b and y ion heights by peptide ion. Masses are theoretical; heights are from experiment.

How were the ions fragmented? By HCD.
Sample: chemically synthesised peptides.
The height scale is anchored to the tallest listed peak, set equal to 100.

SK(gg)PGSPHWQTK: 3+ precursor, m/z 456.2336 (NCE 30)
147.113	9	y1
214.119	4	b3++
248.160	5	y2
330.177	10	b2
350.182	4	y5++
376.219	6	y3
398.709	8	y6++
427.230	3	b3
442.225	5	y7++
470.735	5	y8++
519.262	100	y9++
562.298	11	y4
571.283	5	b5
699.357	5	y5
796.410	14	y6
883.442	5	y7
940.464	9	y8
1037.516	2	y9

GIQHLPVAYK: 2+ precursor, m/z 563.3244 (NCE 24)
147.113	39	y1
171.113	26	b2
299.171	30	b3
310.176	36	y2
373.221	2	b7++
381.213	23	y3
408.740	7	b8++
414.242	34	y7++
436.230	33	b4
478.272	83	y8++
480.282	2	y4
490.272	5	b9++
534.814	8	y9++
549.314	82	b5
577.334	100	y5
646.367	4	b6
690.419	52	y6
745.436	16	b7
816.473	38	b8
827.477	92	y7
955.536	21	y8
979.536	36	b9

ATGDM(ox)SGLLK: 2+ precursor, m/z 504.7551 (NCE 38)
147.113	100	y1
173.092	75	b2
260.197	89	y2
332.689	7	y6++
345.140	4	b4
373.281	23	y3
390.202	7	y7++
418.713	4	y8++
430.302	55	y4
469.237	9	y9++
517.334	89	y5
664.370	46	y6
779.397	29	y7
836.418	80	y8
937.466	5	y9

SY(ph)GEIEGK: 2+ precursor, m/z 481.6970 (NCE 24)
147.113	11	y1
204.134	38	y2
331.069	59	b2
333.177	24	y3
388.090	7	b3
446.261	21	y4
517.133	26	b4
575.304	6	y5
630.217	11	b5
632.325	100	y6
759.260	8	b6
875.355	21	y7

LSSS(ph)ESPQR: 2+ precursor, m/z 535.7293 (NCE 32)
175.119	17	y1
201.123	27	b2
400.230	32	y3
479.187	4	y8++
487.262	100	y4
616.305	14	y5
783.303	10	y6
870.335	16	y7
957.367	26	y8

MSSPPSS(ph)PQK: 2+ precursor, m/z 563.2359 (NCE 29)
147.113	7	y1
219.080	20	b2
306.112	10	b3
362.157	9	y6++
372.224	13	y3
410.684	100	y7++
454.200	18	y8++
539.223	2	y4
626.255	7	y5
723.307	81	y6
820.360	88	y7
907.392	34	y8
994.424	39	y9

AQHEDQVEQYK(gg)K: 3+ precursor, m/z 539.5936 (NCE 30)
147.113	6	y1
200.103	5	b2
291.119	3	b5++
337.162	8	b3
340.690	2	y4++
355.149	22	b6++
389.251	20	y2
404.683	8	b7++
454.745	1	y6++
466.204	8	b4
469.204	6	b8++
533.233	1	b9++
552.314	39	y3
581.231	18	b5
680.373	40	y4
709.290	100	b6
808.358	35	b7
809.415	58	y5
908.484	7	y6
937.401	12	b8
1065.460	3	b9

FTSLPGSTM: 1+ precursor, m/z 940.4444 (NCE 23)
449.239	2	b4
492.212	100	y5
603.314	1	b6
605.296	5	y6
690.346	4	b7
692.328	3	y7
791.393	5	b8

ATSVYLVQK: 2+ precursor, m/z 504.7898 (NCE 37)
147.113	27	y1
173.092	52	b2
260.124	3	b3
275.171	69	y2
325.697	3	y5++
359.193	1	b4
374.240	74	y3
487.324	51	y4
650.387	100	y5
749.456	21	y6
836.488	35	y7
937.535	2	y8